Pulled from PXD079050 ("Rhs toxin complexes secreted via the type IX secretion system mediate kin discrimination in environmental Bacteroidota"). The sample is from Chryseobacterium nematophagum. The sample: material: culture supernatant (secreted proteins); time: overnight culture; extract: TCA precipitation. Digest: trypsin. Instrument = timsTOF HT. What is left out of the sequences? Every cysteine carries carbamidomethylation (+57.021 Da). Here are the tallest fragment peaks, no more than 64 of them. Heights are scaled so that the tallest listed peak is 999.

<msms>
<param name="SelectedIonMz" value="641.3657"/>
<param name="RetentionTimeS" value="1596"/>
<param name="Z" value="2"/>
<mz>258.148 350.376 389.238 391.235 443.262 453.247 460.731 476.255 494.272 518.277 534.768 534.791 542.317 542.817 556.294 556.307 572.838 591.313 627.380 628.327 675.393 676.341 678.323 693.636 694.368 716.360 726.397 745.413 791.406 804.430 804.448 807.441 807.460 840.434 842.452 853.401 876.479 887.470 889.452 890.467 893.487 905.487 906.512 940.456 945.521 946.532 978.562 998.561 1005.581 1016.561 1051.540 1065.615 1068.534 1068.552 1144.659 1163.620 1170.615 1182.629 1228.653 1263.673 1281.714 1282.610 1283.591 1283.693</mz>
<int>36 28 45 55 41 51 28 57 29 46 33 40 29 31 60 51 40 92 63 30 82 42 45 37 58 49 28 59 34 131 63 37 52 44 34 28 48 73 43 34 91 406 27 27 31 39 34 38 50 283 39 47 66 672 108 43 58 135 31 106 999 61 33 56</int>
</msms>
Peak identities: 389.238 y3, 518.277 y4, 745.413 y6, 945.521 y8, 1016.561 y9, 1144.659 y10, 572.838 y10++, 893.487 b8, 258.148 y2-H2O, 998.561 y9-H2O, 1281.714 prec
Matches:
#1 HKASLNLELEK (strong, 90%)
Formula: C56H96N16O18
Theoretical neutral mass: 1280.7089 Da
Mass error: +6.2 ppm
Bonds covered: 6 of 10
Observed mass: 1280.717 Da
Order not fixed by the main ion series: S4-L5, N6-L7, L9-K11
Likely co-fragmented peptide: VIYTEQRPFK, 2+, precursor 640.86. Ions: 391.235 y3, 675.393 y5, 905.487 y7, 1068.552 y8